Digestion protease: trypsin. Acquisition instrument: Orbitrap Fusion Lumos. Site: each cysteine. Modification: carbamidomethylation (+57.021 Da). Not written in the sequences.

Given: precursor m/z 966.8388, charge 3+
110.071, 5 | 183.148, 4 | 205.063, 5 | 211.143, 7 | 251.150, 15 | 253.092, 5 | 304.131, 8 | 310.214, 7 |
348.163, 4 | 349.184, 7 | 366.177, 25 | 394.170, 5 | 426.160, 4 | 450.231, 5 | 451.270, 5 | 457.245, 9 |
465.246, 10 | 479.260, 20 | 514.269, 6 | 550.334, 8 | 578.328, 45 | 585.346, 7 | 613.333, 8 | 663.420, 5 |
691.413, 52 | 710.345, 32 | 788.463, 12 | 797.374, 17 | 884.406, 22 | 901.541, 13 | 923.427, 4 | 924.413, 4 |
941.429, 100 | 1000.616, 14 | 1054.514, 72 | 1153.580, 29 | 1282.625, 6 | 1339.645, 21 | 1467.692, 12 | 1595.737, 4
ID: LHDLVLPLVM[Oxidation]GVQQGEVLGSSPYTSSR
How sure: 99%
Elemental formula: C127H208N34O41S
Theoretical neutral mass: 2897.4957 Da
Precursor error: -0.4 ppm
Explained intensity: 95%
Bond coverage: 19 of 26
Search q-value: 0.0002
Precursor neutral mass: 2897.495 Da
Residues whose order the peaks leave open: L1-H2, M10-Q13, P22-Y23, S25-R27
Fragment annotation: 110.071 H immonium | 183.148 LP-CO internal | 205.063 M[Oxidation]G internal | 211.143 LP internal | 251.150 b2+ | 253.092 HD internal | 304.131 VM[Oxidation]G internal | 310.214 VLP internal | 348.163 b3-H2O+ | 349.184 y3+ | 366.177 b3+ | 450.231 y4+ | 457.245 PLVM[Oxidation] internal | 465.246 HDLV internal | 479.260 b4+ | 514.269 PLVM[Oxidation]G internal | 550.334 a5+ | 578.328 b5+ | 613.333 PLVM[Oxidation]GV internal | 663.420 a6+ | 691.413 b6+ | 710.345 y6+ | 788.463 b7+ | 797.374 y7+ | 884.406 y8+ | 901.541 b8+ | 923.427 y9-H2O+ | 941.429 y9+ | 1000.616 b9+ | 1054.514 y10+ | 1153.580 y11+ | 1282.625 y12+ | 1339.645 y13+ | 1467.692 y14+